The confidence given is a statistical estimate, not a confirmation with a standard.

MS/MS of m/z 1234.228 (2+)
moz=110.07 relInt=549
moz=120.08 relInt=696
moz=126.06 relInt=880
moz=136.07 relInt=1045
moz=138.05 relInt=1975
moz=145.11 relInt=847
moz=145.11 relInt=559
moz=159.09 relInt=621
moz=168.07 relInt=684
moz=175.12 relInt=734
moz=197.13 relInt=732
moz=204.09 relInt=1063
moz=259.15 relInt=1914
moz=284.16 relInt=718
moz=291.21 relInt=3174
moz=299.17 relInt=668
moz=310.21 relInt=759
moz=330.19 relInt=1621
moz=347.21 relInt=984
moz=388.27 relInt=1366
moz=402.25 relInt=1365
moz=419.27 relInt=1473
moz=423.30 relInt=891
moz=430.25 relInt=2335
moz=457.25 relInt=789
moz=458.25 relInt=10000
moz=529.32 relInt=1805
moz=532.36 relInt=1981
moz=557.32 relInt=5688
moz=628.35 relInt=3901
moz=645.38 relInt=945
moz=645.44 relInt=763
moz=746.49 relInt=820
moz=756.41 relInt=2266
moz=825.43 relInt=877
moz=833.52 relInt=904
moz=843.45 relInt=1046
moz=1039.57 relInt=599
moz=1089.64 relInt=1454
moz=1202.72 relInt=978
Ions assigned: 291.21: y(1); 419.27: y(2); 532.36: y(3); 645.44: y(4); 746.49: y(5); 833.52: y(6); 1089.64: y(10); 1202.72: y(11); 259.15: b(1); 330.19: b(2); 458.25: b(3); 557.32: b(4); 628.35: b(5); 756.41: b(6); 843.45: b(7); 1039.57: b(9); 402.25: y(2)-NH3; 825.43: b(7)-H2O; 430.25: a(3); 529.32: a(4); 197.13: int PV; 284.16: int SPV; 299.17: int AQV; 310.21: int PVL; 423.30: int PVLL; 145.11: tag ion
Best candidate: (itraq4)-NAQVAQSPVLLLGGAASTLLQK(itraq4) - 0.99
Modifications: an iTRAQ 4-plex tag on the N-terminus and an iTRAQ 4-plex tag on K22
Elemental formula: C104[13C]6H191N29[15N]2O32
Bonds covered: 16 of 21
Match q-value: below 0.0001
Source protein: 2-hydroxyacyl-CoA lyase 2 (Ilvbl, Q8BU33)
Position in protein: 135-156
Organism: Mus musculus
Observed mass: 2466.441 Da
Order not shown by the fragments: P8-V9, G13-A16

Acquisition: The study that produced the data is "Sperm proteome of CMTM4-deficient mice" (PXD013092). Sample from Mus musculus. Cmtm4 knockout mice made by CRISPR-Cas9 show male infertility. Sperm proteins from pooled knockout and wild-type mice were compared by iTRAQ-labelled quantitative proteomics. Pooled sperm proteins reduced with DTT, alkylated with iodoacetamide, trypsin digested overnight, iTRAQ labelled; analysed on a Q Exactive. Sample details: material: sperm; itraq mix: Cmtm4 knockout and wild type. The protease used was trypsin. Source instrument: Q Exactive.